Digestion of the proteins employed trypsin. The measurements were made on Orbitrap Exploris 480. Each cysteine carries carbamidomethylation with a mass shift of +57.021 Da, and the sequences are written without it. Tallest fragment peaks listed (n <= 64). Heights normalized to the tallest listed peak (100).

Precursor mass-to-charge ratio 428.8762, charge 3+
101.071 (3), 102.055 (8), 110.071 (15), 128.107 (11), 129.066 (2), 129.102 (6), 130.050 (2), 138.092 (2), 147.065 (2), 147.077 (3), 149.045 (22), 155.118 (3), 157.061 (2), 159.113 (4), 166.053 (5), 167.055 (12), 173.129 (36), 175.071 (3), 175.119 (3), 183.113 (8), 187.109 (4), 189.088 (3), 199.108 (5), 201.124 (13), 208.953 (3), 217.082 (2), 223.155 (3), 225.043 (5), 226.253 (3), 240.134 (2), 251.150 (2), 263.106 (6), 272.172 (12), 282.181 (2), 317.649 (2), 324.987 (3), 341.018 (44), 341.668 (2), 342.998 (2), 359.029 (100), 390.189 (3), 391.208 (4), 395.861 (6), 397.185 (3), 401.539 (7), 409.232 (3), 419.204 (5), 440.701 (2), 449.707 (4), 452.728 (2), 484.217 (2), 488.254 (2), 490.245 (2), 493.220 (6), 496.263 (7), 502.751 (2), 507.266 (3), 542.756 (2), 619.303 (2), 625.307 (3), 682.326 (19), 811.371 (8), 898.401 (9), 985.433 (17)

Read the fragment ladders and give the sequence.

Precursor (3+) at m/z 428.8762: neutral mass 1283.607 Da.

y fragments, read from the C-terminus, starting with one water and one proton (19.018):
y1 175.119: +156.101 = R
y2 272.172: +97.053 = P
y3 409.232: +137.060 = H
y4 496.263: +87.031 = S
y5 625.307: +129.044 = E
y6 682.326: +57.019 = G
y7 811.371: +129.045 = E
y8 898.401: +87.030 = S
y9 985.433: +87.032 = S
What remains between the final y ion and the whole peptide (MH+)? 299.18 = a gap consistent with L/I + W

That gives [gap 299.18]SSEGESHPR; these steps do not settle the rest.

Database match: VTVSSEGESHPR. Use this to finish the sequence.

The gap of 299.18 is VTV, calculated 299.185.
Its calculated mass is 1283.611 Da, and the precursor gives 1283.607.

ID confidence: confident, 99%
Explained peaks:
102.055	imm E
110.071	imm H
173.129	a2
175.119	y1
183.113	b2-H2O
201.124	b2
272.172	y2
282.181	b3-H2O
341.668	y6^2
397.185	y7-H2O^2
409.232	y3
440.701	y8-H2O^2
449.707	y8^2
484.217	y9-H2O^2
493.220	y9^2
496.263	y4
542.756	y10^2
625.307	y5
682.326	y6
811.371	y7
898.401	y8
985.433	y9